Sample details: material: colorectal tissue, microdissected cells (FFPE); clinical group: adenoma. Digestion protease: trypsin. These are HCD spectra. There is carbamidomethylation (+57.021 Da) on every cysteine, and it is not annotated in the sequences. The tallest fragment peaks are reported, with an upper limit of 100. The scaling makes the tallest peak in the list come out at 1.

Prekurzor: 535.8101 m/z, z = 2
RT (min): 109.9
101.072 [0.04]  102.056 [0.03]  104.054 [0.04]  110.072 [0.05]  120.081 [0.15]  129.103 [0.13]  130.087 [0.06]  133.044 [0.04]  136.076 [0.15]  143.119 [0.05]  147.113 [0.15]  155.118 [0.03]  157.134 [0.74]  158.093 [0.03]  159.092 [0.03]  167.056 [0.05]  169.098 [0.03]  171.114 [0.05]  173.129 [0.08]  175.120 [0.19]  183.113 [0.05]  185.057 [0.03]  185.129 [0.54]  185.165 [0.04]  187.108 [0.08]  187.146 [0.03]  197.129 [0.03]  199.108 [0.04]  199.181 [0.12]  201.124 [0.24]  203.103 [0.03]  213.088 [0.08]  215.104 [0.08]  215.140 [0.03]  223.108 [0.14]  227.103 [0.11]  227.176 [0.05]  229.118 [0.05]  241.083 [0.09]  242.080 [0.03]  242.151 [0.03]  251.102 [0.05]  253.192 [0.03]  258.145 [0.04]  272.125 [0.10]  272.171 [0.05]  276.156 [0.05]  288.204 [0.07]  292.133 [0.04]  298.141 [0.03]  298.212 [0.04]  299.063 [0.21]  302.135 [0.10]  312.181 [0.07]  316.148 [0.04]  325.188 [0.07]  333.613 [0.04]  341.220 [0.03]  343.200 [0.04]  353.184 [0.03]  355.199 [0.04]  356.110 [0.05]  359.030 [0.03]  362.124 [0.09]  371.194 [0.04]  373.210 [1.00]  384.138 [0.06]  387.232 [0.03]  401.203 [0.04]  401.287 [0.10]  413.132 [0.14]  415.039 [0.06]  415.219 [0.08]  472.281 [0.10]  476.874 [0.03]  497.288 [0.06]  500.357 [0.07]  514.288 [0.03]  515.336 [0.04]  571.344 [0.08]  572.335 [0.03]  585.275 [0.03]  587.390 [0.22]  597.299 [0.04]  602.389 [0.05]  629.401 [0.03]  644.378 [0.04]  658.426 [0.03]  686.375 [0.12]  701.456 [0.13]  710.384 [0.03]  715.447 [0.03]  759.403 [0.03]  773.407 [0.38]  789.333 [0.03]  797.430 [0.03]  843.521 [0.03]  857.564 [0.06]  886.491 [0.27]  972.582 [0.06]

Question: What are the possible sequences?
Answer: ALLSDVVPEK - confident

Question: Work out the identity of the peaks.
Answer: 147.11 [y1], 276.16 [y2], 373.21 [y3], 472.28 [y4], 571.34 [y5], 686.38 [y6], 773.41 [y7], 886.49 [y8], 185.13 [b2], 298.21 [b3], 129.10 [y1-18], 130.09 [y1-17], 258.15 [y2-18], 355.20 [y3-18], 157.13 [a2], 173.13 [internal-LS-28], 183.11 [internal-LS-18], 187.11 [internal-DV-28], 197.13 [internal-VP], 199.11 [internal-PE-28], 199.18 [internal-LL-28], 201.12 [internal-LS], 215.10 [internal-DV], 227.10 [internal-PE], 227.18 [internal-LL], 302.14 [internal-SDV], 401.20 [internal-SDVV], 415.22 [internal-LSDV], 102.06 [immonium E]

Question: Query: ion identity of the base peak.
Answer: Ion y3 is the peak at m/z 373.210: the last 3 residues (PEK), charge 1+.